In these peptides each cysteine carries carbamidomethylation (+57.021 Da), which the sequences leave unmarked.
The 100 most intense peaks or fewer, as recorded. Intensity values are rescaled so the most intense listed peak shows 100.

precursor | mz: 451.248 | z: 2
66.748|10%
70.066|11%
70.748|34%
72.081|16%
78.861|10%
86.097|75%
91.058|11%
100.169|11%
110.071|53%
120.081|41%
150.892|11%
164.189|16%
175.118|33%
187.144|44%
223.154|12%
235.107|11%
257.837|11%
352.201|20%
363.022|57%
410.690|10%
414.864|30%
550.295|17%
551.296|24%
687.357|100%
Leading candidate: TIHIFDR
P(correct): 80%
Not ruled out: none close
Annotation: 86.097 immonium L/I, 110.071 immonium H, 120.081 immonium F, 175.118 y(1)+, 187.144 a(2)+, 352.201 b(3)+, 550.295 y(4)+, 687.357 y(5)+

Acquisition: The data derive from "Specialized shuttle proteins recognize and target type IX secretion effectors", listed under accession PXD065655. Sample source (organism): Flavobacterium johnsoniae. The sample: strain: CJ1827 (streptomycin-resistant derivative of ATCC 17061); material: cell lysate; medium: Casitone Yeast Extract (CYE); extract: anti-GFP co-immunoprecipitation after DSSO cross-linking. The proteins underwent trypsin digestion. Instrument | Q Exactive Plus. Fragments with a clear isotope pattern were recalculated as singly charged ions.